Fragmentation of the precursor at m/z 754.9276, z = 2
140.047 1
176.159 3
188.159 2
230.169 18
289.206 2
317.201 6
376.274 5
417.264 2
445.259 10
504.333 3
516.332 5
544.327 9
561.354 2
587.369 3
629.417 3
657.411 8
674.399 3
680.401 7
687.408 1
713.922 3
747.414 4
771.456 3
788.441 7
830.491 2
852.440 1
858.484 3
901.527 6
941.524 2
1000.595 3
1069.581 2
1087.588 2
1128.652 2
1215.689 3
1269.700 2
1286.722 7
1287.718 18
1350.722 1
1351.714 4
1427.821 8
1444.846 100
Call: [+229.1629]-SQVINSM[+15.9949]QK[+229.1629] (confidence 99%)
Intensity explained: 39% | Bonds covered: 8 of 8 | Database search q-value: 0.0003 | Protein's organism: Nematostella vectensis
Peak labels:
- 230.169: cleaved tag
- 289.206: a1
- 317.201: b1
- 376.274: y1
- 417.264: a2
- 445.259: b2
- 504.333: y2
- 516.332: a3
- 544.327: b3
- 587.369: y3-CH4SO
- 629.417: a4
- 657.411: b4
- 674.399: y4-CH4SO
- 771.456: b5
- 788.441: y5-CH4SO
- 830.491: a6
- 852.440: y5
- 858.484: b6
- 901.527: y6-CH4SO
- 941.524: b7-CH4SO
- 1000.595: y7-CH4SO
- 1069.581: b8-CH4SO
- 1128.652: y8-CH4SO

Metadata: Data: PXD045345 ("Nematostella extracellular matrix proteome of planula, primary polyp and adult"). Biological source: Nematostella vectensis. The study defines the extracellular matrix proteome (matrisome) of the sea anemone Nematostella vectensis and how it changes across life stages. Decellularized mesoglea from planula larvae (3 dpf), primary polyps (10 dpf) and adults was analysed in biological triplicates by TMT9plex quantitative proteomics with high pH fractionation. The sample: material: decellularized mesoglea (extracellular matrix). Proteolysis was carried out with trypsin. The peptides were measured on Q Exactive.